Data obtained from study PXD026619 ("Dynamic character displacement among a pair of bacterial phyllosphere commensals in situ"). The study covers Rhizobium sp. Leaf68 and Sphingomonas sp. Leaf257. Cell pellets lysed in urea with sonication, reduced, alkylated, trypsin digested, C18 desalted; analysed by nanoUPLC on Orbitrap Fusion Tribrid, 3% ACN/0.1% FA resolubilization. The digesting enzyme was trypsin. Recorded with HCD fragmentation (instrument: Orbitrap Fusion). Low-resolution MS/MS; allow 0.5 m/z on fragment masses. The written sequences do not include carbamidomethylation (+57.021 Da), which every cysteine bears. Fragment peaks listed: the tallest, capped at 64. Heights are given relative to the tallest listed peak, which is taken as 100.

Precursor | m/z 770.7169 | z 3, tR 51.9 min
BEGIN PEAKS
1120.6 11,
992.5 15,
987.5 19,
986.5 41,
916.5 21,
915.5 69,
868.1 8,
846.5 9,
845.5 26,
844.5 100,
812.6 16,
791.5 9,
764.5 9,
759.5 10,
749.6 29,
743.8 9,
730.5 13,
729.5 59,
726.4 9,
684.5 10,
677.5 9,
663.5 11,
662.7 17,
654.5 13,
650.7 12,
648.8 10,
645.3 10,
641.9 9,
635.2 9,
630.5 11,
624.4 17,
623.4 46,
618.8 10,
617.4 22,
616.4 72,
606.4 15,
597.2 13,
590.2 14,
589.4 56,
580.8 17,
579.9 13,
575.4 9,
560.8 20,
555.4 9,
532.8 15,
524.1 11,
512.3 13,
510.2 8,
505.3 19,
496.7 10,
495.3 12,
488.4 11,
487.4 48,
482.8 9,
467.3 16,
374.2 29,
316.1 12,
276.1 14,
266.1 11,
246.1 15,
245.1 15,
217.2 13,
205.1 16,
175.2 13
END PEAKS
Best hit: IMIHQPSGGAQGM(+15.99)AADIEIQAR (99%)
Modified residues: oxidation on M13; Calculated mass: 2309.1256 Da; Precursor mass error: +1.4 ppm; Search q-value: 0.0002; Source protein: ATP-dependent Clp protease proteolytic subunit (clpP, A0A147JBZ9); Protein positions: 145-166; Order not shown by the fragments: I1-M2, I3-H4, P6-A10
Fragment assignments:
y1: 175.2
y2: 246.1
y3: 374.2
y4: 487.4
y5: 616.4
y6: 729.5
y7: 844.5
y8: 915.5
y9: 986.5
b2: 245.1
b4: 495.3
b5: 623.4
b10: 992.5
b11: 1120.6
b11^2: 560.8
b12^2: 589.4
b16^2: 791.5
a2: 217.2
a4: 467.3
y4 isotope: 488.4
y5 isotope: 617.4
b5 isotope: 624.4
y6 isotope: 730.5
y7 isotope: 845.5
y8 isotope: 916.5
y9 isotope: 987.5